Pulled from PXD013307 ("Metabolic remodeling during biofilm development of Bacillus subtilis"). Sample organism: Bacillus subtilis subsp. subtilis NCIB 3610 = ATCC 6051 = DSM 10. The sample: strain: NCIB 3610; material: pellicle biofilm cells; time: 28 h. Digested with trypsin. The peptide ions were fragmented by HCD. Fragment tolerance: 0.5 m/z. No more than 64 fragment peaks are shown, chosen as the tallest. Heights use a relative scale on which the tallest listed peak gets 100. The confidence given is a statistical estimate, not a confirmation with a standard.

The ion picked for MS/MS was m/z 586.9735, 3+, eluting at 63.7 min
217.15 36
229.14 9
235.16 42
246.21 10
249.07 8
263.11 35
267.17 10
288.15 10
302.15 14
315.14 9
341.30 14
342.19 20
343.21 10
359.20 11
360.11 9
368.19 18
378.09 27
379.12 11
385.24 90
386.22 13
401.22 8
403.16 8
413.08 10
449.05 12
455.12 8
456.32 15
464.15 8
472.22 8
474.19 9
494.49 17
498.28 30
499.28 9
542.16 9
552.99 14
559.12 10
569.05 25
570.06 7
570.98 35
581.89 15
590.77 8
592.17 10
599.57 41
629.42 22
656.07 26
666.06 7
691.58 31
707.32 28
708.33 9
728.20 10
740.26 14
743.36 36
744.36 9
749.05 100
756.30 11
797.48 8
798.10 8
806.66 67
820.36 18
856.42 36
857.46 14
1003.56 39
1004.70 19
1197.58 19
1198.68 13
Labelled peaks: y(2) at 288.15; y(3) at 385.24; y(4) at 498.28; y(5) at 629.42; y(5)(2+) at 315.14; y(6) at 743.36; y(7) at 856.42; y(8) at 1003.56; y(9)(2+) at 570.98; y(10) at 1197.58; y(10)(2+) at 599.57; y(11)(2+) at 656.07; y(12)(2+) at 691.58; y(13)(2+) at 749.05; y(14)(2+) at 806.66; b(2) at 263.11; b(3) at 378.09; b(4) at 449.05; b(7) at 756.30; y(3)-NH3 at 368.19; y(14)-H2O(2+) at 797.48; a(2) at 235.16; y(3) M+1 at 386.22; y(4) M+1 at 499.28; y(6) M+1 at 744.36; y(7) M+1 at 857.46; y(8) M+1 at 1004.70; y(10) M+1 at 1198.68
Top hit: FDDAIGHFLNMLPIR 99%
Modified residues: none | Calculated monoisotopic mass: 1757.8923 Da | Error: +3.6 ppm | Bond coverage: 13 of 14 | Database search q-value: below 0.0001 | Source protein: Polyketide synthase PksJ (pksJ, P40806) | Protein positions: 971-985 | Protein's organism: Bacillus subtilis | Precursor neutral mass: 1757.899 Da